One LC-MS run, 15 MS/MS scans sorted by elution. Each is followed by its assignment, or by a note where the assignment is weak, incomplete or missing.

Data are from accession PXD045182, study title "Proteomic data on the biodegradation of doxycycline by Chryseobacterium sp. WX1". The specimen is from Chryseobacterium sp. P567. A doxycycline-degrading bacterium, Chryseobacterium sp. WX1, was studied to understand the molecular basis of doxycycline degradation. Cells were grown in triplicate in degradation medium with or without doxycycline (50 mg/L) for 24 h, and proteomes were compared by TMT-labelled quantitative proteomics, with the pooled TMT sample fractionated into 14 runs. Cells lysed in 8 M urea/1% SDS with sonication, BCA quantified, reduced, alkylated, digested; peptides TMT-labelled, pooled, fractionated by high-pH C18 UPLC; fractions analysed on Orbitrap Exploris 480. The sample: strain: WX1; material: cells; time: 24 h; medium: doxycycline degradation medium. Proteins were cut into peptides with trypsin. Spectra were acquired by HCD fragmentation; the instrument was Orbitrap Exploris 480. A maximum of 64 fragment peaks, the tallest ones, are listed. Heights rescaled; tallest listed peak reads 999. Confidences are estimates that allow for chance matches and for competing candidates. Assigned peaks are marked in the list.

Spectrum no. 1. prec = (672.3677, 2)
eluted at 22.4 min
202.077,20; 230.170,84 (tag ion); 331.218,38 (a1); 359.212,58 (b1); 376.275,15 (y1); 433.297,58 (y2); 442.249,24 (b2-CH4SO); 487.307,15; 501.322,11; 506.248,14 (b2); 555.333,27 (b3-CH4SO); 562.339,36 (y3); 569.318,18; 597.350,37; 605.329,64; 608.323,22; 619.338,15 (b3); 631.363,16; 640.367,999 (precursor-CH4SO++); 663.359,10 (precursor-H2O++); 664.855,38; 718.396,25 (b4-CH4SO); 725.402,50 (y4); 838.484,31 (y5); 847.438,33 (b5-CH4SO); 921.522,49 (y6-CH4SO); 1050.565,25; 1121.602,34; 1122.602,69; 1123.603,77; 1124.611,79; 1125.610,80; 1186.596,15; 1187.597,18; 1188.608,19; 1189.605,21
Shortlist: {"[TMT6plex]-EM[Oxidation]LYEGK[TMT6plex]": 0.90}
PTMs: a TMT 6/10/11-plex tag on the N-terminus, oxidation on M2 and a TMT 6/10/11-plex tag on K7 | Calculated mass: 1342.7208 Da | Bond coverage: 6 of 6

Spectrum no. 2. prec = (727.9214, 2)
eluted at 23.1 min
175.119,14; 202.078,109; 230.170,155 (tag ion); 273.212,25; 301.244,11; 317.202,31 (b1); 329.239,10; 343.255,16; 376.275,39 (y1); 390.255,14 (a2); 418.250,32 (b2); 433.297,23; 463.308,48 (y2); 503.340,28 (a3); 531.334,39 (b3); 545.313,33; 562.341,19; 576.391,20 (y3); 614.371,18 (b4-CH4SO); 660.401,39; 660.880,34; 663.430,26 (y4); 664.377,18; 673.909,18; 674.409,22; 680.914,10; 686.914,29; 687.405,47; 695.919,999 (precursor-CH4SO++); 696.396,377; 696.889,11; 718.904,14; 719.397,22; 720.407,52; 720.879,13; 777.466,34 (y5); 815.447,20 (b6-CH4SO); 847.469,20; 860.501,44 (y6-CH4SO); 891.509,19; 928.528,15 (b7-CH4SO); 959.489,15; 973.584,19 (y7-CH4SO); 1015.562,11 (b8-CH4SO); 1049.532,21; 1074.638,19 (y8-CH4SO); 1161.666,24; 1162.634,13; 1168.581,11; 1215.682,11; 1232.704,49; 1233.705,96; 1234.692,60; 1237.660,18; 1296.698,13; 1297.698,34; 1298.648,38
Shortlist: {"[TMT6plex]-STLM[Oxidation]NSISK[TMT6plex]": 0.90}
PTMs: a TMT 6/10/11-plex tag on the N-terminus, oxidation on M4 and a TMT 6/10/11-plex tag on K9 | Calculated mass: 1453.8216 Da | Bond coverage: 8 of 8

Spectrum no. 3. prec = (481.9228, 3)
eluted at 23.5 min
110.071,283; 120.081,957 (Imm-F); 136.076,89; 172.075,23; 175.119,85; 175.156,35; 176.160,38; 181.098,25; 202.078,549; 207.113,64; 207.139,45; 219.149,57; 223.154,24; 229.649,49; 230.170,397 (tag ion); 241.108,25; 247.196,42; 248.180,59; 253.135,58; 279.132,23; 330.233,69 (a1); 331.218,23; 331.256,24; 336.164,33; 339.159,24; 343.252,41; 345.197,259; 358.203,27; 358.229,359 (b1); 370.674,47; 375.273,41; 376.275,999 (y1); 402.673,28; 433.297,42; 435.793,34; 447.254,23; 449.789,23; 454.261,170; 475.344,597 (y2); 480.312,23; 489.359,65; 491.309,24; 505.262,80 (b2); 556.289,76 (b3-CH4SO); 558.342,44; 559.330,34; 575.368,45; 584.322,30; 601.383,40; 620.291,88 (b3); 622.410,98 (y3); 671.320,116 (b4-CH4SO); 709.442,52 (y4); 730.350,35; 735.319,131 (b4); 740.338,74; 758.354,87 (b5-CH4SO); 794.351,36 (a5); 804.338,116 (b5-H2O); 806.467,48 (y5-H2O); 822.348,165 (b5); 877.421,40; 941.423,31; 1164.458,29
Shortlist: {"[TMT6plex]-QM[Oxidation]DDSFVK[TMT6plex]": 0.99}
PTMs: a TMT 6/10/11-plex tag on the N-terminus, oxidation on M2 and a TMT 6/10/11-plex tag on K8 | Calculated mass: 1442.7481 Da | Bond coverage: 7 of 7

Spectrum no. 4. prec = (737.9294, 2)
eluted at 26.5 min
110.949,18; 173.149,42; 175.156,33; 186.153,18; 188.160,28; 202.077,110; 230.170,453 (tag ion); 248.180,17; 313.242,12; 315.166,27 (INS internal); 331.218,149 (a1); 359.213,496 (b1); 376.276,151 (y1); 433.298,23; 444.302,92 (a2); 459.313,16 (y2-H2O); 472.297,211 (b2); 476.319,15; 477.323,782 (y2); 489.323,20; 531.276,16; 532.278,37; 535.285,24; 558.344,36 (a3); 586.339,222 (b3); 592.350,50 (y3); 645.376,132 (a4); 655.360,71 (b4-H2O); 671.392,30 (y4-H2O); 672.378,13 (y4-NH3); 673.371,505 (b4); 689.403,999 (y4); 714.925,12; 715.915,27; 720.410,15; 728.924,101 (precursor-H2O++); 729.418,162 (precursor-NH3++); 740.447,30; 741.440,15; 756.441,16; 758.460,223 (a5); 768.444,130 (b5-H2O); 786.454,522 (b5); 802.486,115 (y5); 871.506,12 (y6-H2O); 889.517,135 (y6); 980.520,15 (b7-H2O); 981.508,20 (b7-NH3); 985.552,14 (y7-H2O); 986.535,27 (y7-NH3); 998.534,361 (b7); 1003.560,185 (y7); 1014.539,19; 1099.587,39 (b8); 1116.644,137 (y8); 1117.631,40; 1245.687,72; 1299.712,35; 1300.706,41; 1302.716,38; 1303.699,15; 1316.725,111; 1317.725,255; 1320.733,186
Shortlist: {"[TMT6plex]-EINSLPDTK[TMT6plex]": 0.60, "[TMT6plex]-EINSIPDTK[TMT6plex]": 0.35}

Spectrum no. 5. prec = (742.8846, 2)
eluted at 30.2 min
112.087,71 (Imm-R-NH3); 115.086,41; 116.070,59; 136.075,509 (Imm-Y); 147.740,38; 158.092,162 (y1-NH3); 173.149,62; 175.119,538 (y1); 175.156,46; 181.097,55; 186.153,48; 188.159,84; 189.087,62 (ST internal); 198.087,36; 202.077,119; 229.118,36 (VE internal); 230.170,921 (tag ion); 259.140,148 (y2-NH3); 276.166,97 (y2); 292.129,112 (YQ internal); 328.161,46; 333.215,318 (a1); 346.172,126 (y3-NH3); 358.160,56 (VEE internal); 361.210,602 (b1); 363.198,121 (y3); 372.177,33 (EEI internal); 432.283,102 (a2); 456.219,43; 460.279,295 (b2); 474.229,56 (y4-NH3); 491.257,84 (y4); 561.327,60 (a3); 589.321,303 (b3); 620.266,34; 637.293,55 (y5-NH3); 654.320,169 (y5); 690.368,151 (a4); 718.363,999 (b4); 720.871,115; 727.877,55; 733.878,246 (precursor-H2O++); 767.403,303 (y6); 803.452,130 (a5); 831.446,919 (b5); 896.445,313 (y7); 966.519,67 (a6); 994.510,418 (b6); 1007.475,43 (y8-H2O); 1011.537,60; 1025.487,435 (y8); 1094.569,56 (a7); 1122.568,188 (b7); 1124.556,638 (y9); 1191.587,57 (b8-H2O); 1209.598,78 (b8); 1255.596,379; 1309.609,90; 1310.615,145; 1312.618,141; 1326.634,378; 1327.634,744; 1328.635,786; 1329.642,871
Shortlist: {"[TMT6plex]-MVEEIYQSTR": 0.99}
PTMs: a TMT 6/10/11-plex tag on the N-terminus | Calculated mass: 1483.7544 Da | Bond coverage: 9 of 9

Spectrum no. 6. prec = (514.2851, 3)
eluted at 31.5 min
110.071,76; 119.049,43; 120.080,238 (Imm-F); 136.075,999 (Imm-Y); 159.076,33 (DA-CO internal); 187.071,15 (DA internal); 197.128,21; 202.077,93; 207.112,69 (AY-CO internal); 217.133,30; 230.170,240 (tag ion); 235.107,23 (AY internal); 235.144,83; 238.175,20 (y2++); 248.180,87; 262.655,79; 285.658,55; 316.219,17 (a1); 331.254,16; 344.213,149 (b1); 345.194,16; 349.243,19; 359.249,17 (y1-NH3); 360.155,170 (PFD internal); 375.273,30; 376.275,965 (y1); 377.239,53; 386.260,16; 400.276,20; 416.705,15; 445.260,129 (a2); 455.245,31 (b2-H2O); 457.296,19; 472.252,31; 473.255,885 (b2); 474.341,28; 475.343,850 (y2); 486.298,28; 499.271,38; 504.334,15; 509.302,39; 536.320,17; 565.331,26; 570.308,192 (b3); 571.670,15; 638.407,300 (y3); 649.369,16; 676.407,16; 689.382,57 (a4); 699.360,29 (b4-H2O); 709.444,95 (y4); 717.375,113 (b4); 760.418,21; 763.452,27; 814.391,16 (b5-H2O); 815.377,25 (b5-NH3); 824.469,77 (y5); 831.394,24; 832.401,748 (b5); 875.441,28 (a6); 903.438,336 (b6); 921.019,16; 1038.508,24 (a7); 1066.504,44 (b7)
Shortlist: {"[TMT6plex]-NEPFDAYVK[TMT6plex]": 0.99}
PTMs: a TMT 6/10/11-plex tag on the N-terminus and a TMT 6/10/11-plex tag on K9 | Calculated mass: 1539.8339 Da | Bond coverage: 8 of 8

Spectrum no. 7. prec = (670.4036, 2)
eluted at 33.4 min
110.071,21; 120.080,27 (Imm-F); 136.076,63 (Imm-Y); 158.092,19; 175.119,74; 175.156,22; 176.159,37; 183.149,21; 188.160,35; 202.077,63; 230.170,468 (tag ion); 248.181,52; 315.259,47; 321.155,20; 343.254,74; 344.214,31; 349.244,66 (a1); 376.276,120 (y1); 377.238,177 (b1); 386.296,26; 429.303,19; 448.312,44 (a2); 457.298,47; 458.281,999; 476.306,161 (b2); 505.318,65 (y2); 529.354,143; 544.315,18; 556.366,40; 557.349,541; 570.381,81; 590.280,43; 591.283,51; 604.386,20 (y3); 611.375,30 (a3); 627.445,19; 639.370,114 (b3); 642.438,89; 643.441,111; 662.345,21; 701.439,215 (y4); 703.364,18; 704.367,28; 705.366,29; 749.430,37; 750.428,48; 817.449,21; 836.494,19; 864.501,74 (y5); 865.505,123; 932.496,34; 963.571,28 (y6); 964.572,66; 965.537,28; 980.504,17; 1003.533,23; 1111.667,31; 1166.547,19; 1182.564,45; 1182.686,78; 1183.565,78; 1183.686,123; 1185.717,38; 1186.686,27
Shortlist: {"[TMT6plex]-FVYPVEK[TMT6plex]": 0.99}
PTMs: a TMT 6/10/11-plex tag on the N-terminus and a TMT 6/10/11-plex tag on K7 | Calculated mass: 1338.7953 Da | Bond coverage: 6 of 6

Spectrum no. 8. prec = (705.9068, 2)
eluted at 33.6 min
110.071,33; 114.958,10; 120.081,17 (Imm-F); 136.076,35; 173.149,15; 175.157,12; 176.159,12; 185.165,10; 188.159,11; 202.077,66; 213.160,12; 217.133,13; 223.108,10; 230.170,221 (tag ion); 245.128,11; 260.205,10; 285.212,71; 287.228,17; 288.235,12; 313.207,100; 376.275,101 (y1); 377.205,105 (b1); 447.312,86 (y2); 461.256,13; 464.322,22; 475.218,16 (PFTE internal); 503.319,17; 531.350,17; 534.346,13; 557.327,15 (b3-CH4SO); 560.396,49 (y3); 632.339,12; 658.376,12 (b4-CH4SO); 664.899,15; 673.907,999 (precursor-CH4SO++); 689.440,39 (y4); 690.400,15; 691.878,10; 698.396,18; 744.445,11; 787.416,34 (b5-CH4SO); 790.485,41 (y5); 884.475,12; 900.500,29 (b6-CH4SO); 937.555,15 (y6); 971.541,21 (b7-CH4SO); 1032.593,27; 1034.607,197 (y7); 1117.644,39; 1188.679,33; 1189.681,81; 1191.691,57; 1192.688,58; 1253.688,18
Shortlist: {"[TMT6plex]-M[Oxidation]PFTEIAK[TMT6plex]": 0.99}
PTMs: a TMT 6/10/11-plex tag on the N-terminus, oxidation on M1 and a TMT 6/10/11-plex tag on K8 | Calculated mass: 1409.7994 Da | Bond coverage: 7 of 7

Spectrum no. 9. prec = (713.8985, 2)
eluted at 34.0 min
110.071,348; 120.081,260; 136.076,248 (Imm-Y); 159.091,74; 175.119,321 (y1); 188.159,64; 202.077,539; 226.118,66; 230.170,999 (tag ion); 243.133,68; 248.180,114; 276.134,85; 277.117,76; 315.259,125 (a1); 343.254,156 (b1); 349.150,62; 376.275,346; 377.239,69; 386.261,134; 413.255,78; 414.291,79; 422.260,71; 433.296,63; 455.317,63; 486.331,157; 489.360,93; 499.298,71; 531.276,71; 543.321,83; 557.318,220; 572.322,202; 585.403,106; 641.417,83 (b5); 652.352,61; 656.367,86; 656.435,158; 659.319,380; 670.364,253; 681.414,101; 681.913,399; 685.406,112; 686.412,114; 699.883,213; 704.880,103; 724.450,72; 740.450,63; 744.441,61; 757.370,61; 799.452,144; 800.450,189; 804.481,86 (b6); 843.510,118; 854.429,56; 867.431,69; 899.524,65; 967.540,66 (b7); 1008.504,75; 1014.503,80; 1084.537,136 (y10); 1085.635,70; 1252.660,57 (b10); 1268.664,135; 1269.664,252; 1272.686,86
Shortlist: {"[TMT6plex]-IGAGIYYIGDR": 0.90}
PTMs: a TMT 6/10/11-plex tag on the N-terminus | Calculated mass: 1425.7819 Da | Bond coverage: 5 of 10

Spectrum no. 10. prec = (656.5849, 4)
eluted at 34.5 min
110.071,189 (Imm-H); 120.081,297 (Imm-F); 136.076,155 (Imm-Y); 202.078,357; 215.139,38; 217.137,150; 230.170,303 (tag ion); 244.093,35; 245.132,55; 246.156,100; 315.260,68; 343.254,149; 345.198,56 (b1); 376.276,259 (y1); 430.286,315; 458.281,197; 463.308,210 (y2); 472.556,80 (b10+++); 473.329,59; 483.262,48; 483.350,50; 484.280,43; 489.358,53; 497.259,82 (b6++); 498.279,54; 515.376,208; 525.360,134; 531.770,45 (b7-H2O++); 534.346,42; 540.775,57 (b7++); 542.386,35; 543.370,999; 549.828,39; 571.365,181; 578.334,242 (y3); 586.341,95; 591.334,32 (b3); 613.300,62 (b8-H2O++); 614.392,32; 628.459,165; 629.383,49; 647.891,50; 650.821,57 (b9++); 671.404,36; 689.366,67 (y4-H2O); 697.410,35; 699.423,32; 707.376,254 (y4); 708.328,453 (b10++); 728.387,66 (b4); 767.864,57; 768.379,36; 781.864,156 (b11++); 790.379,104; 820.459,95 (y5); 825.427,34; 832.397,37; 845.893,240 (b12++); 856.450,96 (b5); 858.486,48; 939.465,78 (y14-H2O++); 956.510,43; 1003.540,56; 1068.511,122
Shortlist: {"[TMT6plex]-DVFHQHSYGDFQLLEDSK[TMT6plex]": 0.99}
PTMs: a TMT 6/10/11-plex tag on the N-terminus and a TMT 6/10/11-plex tag on K18 | Calculated mass: 2622.3120 Da | Bond coverage: 15 of 17

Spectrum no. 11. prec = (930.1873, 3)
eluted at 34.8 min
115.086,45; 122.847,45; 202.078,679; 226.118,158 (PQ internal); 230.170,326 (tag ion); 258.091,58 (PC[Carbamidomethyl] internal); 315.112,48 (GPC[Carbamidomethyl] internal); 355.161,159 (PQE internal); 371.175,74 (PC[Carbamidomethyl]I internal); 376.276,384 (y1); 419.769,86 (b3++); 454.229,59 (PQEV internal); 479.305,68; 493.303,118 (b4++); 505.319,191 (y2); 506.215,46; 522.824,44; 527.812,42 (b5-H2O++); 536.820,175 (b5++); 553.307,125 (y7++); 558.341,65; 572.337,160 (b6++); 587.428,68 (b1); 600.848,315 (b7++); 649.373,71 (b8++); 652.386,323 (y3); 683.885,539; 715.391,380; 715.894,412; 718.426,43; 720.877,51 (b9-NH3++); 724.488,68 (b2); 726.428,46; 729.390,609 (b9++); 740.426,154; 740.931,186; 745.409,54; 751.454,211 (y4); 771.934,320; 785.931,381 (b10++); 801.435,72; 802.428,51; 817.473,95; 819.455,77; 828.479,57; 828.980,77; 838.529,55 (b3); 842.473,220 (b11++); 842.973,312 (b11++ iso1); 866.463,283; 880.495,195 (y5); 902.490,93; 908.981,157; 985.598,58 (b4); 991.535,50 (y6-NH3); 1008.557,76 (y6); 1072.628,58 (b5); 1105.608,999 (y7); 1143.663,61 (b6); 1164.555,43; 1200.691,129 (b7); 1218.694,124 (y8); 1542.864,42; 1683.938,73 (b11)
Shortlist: {"[TMT6plex]-K[TMT6plex]HNFSAGPC[Carbamidomethyl]ILPQEVFEK[TMT6plex]": 0.99}
PTMs: a TMT 6/10/11-plex tag on the N-terminus, a TMT 6/10/11-plex tag on K1, carbamidomethylation on C9 and a TMT 6/10/11-plex tag on K18 | Calculated mass: 2787.5350 Da | Bond coverage: 17 of 17

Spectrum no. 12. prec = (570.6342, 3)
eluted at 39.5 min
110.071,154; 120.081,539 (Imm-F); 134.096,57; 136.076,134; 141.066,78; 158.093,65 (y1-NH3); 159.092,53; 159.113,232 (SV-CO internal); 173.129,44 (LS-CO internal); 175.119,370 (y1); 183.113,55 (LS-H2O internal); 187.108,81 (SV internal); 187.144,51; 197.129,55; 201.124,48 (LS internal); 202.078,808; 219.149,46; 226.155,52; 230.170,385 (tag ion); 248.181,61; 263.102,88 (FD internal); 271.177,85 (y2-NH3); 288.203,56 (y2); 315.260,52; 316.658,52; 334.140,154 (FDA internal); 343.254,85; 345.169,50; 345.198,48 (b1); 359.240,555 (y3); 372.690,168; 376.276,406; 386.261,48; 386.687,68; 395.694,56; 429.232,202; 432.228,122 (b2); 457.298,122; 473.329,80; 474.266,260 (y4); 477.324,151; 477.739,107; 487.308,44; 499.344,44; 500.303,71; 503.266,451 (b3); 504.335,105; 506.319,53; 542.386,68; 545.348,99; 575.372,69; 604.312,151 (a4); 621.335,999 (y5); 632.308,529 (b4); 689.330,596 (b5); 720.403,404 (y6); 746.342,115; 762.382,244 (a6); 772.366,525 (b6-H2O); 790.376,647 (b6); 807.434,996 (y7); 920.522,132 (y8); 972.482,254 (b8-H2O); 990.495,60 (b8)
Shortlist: {"[TMT6plex]-DSAEGTLSVFDALR": 0.99}
PTMs: a TMT 6/10/11-plex tag on the N-terminus | Calculated mass: 1708.8835 Da | Bond coverage: 13 of 13

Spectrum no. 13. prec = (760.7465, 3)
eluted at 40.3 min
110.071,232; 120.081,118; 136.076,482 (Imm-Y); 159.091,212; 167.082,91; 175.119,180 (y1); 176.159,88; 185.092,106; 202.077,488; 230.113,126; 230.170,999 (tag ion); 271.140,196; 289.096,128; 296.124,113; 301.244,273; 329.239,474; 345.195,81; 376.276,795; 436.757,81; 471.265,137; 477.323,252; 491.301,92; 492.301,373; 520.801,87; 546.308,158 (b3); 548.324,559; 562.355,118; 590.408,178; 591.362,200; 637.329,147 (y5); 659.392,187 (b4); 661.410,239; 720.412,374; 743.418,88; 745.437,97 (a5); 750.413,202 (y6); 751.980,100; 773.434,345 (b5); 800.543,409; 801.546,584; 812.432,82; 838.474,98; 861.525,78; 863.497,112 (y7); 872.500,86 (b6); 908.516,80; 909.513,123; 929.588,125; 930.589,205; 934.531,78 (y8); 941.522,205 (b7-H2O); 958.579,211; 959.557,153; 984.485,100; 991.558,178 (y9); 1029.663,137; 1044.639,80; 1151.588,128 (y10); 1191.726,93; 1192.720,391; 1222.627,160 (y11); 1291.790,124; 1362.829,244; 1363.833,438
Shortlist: {"[TMT6plex]-TQSLNVSVAC[Carbamidomethyl]GAILYEAVR": 0.99}
PTMs: a TMT 6/10/11-plex tag on the N-terminus and carbamidomethylation on C10 | Calculated mass: 2279.2147 Da | Bond coverage: 12 of 18

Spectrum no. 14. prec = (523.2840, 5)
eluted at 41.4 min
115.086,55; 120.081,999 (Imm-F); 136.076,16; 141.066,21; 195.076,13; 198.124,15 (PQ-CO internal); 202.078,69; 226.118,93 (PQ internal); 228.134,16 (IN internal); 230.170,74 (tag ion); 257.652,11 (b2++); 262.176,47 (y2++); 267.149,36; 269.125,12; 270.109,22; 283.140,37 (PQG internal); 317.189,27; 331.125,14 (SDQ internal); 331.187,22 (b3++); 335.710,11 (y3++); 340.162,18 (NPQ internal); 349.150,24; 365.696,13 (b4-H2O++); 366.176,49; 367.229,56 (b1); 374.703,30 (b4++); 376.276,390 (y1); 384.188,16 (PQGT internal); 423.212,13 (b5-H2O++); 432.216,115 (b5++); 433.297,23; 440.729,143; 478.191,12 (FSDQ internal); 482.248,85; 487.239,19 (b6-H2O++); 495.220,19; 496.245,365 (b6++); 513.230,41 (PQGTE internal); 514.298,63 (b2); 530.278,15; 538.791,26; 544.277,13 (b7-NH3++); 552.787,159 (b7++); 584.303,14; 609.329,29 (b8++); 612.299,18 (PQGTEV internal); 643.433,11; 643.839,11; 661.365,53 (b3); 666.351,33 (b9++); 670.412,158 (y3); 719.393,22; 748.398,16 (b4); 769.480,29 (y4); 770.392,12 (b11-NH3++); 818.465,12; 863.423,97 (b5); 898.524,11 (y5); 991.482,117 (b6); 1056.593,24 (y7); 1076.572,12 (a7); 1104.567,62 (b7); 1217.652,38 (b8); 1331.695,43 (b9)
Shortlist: {"[TMT6plex]-HFFSDQLINPQGTEVFFK[TMT6plex]": 0.99}
PTMs: a TMT 6/10/11-plex tag on the N-terminus and a TMT 6/10/11-plex tag on K18 | Calculated mass: 2611.3841 Da | Bond coverage: 15 of 17

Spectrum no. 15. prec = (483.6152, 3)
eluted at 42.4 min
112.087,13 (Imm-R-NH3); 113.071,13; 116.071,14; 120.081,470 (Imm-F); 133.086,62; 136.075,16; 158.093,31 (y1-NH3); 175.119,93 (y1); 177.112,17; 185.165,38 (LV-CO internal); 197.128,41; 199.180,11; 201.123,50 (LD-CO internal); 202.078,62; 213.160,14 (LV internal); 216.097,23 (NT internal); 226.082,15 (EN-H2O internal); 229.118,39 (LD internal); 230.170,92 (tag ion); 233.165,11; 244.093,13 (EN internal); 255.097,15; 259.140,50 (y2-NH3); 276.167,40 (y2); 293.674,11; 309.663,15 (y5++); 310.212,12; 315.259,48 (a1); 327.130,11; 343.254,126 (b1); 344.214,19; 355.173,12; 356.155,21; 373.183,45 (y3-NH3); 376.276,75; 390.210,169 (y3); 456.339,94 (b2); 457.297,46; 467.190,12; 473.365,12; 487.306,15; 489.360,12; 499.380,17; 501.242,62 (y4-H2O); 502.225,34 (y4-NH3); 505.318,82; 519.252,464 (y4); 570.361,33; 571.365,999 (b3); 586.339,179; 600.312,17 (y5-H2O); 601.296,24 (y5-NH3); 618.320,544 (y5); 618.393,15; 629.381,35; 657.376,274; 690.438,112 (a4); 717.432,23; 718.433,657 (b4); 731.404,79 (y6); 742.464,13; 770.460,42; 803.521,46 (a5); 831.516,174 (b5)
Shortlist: {"[TMT6plex]-ILDFLVENTR": 0.99}
PTMs: a TMT 6/10/11-plex tag on the N-terminus | Calculated mass: 1447.8238 Da | Bond coverage: 9 of 9